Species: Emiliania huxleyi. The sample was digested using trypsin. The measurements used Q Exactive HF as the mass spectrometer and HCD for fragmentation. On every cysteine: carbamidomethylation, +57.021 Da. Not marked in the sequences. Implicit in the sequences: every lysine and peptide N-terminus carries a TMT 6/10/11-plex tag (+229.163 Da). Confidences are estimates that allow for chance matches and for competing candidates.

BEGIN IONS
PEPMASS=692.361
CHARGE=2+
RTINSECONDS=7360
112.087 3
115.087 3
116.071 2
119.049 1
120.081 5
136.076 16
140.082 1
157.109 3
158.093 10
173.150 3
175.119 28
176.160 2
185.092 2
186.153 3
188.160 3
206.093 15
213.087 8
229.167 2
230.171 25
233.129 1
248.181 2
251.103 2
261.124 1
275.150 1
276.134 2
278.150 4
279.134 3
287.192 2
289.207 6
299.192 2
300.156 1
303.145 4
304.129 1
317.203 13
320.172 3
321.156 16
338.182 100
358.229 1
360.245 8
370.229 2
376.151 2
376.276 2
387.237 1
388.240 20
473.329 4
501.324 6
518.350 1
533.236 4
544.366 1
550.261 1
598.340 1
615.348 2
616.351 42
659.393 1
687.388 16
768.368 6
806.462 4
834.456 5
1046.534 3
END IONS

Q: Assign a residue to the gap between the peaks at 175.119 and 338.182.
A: Gap of 163.063 observed, consistent with residue mass 163.063 for tyrosine (Y).

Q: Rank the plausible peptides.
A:
* SAIDAFPDYR | firm, 99%

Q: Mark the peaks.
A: 338.182 is y2+, 616.351 is b4+, 175.119 is y1+, 230.171 is cleaved tag, 388.240 is b2+, 321.156 is y2-NH3+, 136.076 is immonium Y, 687.388 is b5+, 317.203 is b1+, 158.093 is y1-NH3+, 213.087 is internal PD, 360.245 is a2+, 501.324 is b3+, 768.368 is y6+, 289.207 is a1+, 120.081 is immonium F, 834.456 is b6+, 533.236 is y4-NH3+, 806.462 is a6+, 473.329 is a3+, 112.087 is immonium R-NH3, 157.109 is y1-H2O+, 1046.534 is b8+, 320.172 is y2-H2O+, 185.092 is internal PD-CO, 376.151 is internal PDY, 370.229 is b2-H2O+, 659.393 is a5+, 550.261 is y4+, 300.156 is internal AID, 598.340 is b4-H2O+

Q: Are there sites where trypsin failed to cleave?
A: Missed sites: 0.

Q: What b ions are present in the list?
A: b1, b2, b3, b4, b5, b6 and b8.

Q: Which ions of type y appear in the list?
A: y1, y2, y4 and y6.